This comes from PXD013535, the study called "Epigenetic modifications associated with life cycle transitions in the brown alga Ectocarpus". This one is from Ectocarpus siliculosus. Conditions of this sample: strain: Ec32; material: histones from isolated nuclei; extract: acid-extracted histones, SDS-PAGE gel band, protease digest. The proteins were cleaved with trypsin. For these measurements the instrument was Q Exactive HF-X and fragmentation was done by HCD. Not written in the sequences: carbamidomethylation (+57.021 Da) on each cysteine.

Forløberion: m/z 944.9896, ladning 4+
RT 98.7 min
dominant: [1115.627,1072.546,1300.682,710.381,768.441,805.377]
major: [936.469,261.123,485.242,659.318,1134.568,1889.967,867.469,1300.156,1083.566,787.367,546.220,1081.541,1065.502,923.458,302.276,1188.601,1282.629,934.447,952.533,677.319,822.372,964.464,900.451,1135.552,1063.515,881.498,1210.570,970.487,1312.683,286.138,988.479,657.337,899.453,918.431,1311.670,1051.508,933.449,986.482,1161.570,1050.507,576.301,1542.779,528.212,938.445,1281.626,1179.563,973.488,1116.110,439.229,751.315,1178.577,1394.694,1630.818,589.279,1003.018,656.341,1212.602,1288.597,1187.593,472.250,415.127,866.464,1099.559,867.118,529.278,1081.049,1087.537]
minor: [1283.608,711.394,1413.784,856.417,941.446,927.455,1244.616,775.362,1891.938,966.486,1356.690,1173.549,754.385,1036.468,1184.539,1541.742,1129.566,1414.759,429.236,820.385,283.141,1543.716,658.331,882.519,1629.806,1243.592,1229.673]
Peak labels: [(283.14, "internal PQG"), (439.23, "internal PQGGV"), (485.24, "y4"), (546.22, "b5-H2O"), (656.34, "internal PYLPQG"), (659.32, "b6-H2O"), (677.32, "b6"), (768.44, "y7"), (787.37, "b7-H2O"), (805.38, "b7"), (867.12, "y26+++"), (936.47, "y18-H2O++"), (1065.50, "b9"), (1072.55, "y21-NH3++"), (1081.05, "y21++"), (1081.54, "y21++ isotope"), (1115.63, "y10"), (1161.57, "b10-NH3"), (1178.58, "b10"), (1300.16, "y26++"), (1413.78, "y14"), (1889.97, "y18")]
Match: ESM[+15.9949]SLLQPYLPQGGVSALPYSEGGALYALGLIHSNK - 90%
Mods: oxidation on M3
Mass error: +4.3 ppm
Bond coverage: 10 of 35
Protein: Uncharacterized protein (Esi_0289_0008, D7FV53)
Measured neutral mass: 3775.929 Da
Order not fixed by the main ion series: E1-L6, P8-Y9, P11-V15, S16-L18, P19-E22, G23-L26, Y27-L29, G30-I32, H33-K36